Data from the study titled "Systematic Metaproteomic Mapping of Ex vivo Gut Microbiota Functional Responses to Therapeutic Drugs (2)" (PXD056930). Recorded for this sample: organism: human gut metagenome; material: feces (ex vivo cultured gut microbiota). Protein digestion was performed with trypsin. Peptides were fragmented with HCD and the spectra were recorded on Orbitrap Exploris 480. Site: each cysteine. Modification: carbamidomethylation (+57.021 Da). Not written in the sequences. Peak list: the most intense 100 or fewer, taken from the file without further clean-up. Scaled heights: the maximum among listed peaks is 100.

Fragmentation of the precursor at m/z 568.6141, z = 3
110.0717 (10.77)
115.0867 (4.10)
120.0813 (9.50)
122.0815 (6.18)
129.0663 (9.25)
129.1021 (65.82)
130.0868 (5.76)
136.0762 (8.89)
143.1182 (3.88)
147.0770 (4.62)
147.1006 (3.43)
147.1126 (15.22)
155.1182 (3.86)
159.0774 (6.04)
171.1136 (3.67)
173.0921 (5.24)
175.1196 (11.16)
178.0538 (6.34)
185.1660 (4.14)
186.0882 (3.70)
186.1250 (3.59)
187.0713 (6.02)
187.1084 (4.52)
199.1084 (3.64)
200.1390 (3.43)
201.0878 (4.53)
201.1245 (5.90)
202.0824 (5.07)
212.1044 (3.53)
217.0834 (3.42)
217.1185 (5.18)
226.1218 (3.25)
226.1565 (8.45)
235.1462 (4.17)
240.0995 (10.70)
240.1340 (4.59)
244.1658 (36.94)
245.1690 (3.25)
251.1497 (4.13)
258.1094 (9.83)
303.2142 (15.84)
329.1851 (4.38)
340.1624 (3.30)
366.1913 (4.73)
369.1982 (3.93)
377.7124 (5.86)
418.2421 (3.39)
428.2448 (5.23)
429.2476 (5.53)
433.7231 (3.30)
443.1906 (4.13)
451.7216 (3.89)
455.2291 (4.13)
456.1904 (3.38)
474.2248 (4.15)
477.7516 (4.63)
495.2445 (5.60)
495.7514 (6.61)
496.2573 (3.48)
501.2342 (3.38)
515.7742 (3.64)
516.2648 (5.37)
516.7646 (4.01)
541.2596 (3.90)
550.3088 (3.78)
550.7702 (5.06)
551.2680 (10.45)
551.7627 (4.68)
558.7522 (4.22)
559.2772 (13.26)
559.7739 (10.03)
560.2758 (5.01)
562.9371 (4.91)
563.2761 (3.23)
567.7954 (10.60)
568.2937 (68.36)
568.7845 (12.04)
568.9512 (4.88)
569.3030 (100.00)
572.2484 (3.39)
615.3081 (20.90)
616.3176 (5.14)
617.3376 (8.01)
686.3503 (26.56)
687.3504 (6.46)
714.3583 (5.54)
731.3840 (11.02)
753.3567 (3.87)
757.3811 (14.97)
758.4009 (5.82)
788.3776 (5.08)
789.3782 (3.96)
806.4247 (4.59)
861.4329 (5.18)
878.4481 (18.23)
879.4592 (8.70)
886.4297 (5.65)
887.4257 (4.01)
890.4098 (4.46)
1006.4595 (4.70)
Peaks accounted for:
  147.1126 y1
  244.1658 y2
  429.2476 y4
  615.3081 y6
  686.3503 y7
  757.3811 y8
  886.4297 y9
  788.3776 y15++
  200.1390 b2
  329.1851 b3
  474.2248 b8++
  129.1021 y1-H2O
  130.0868 y1-NH3
  226.1565 y2-H2O
  541.2596 y5-NH3
  501.2342 b9-NH3++
  562.9371 parent-NH3+++
  240.0995 internal AGE-H2O
  258.1094 internal AGE
  245.1690 y2 M+1
  563.2761 parent-NH3+++ M+1
  687.3504 y7 M+1
  887.4257 y9 M+1
Sequences that fit: {"KAEKVDM[Oxidation]EAAGENAPK": 0.99}
Mods: oxidation on M7
Molecular formula: C70H118N20O27S
Theoretical neutral mass: 1702.8196 Da
Share of listed intensity explained: 31%
Cleavages seen: 10 of 15
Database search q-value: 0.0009
Order taken from the database: K4-M7, G11-E12, N13-A14